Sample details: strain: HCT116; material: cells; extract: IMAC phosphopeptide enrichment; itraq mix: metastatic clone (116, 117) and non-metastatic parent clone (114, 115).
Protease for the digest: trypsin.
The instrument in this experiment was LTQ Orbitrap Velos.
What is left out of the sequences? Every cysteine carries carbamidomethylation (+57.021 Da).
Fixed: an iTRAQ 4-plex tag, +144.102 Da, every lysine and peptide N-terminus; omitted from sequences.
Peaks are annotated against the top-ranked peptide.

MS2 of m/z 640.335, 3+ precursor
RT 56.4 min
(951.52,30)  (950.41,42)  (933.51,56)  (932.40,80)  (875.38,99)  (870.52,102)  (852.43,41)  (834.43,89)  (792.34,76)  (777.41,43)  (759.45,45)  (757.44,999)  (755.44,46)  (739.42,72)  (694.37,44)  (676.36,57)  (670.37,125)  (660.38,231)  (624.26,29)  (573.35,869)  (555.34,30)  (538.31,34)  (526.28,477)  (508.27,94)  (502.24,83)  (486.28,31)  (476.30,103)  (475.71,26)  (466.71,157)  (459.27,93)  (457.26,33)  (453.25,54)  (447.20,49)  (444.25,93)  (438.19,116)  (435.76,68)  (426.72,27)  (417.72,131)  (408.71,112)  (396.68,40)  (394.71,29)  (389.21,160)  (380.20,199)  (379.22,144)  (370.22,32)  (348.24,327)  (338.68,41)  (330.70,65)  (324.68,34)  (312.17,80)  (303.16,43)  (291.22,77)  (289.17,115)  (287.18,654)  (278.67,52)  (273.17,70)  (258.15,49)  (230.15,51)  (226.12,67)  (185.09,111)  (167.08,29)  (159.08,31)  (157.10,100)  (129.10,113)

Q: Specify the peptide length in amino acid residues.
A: Peptide length = 17 residues.

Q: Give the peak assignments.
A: 291.22 y1 +K | 348.24 y2 +G | 476.30 y3 +Q | 573.35 y4 +P | 287.18 y4 2+ | 660.38 y5 +S | 330.70 y5 2+ | 757.44 y6 +P | 379.22 y6 2+ | 870.52 y7 +L | 435.76 y7 2+ | 273.17 b2 +GA | 370.22 b3 +P | 457.26 b4 +S | 624.26 b5 +S[+79.9663] | 792.34 b7 +PA | 950.41 b9 +TG | 459.27 y3-NH3 | 555.34 y4-H2O | 278.67 y4-NH3 2+ | 739.42 y6-H2O | 526.28 b5-H3PO4 | 694.37 b7-H3PO4 | 875.38 b8-H2O | 852.43 b9-H3PO4 | 932.40 b9-H2O | 129.10 GV-CO internal | 157.10 GV internal | 159.08 TG internal | 167.08 PS-H2O internal | 185.09 PS internal | 226.12 PQ internal | 258.15 TGV internal

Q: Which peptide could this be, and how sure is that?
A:
* GAPSS[+79.9663]PATGVLPSPQGK, 95%

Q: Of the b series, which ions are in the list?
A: b2, b3, b4, b5, b7 and b9.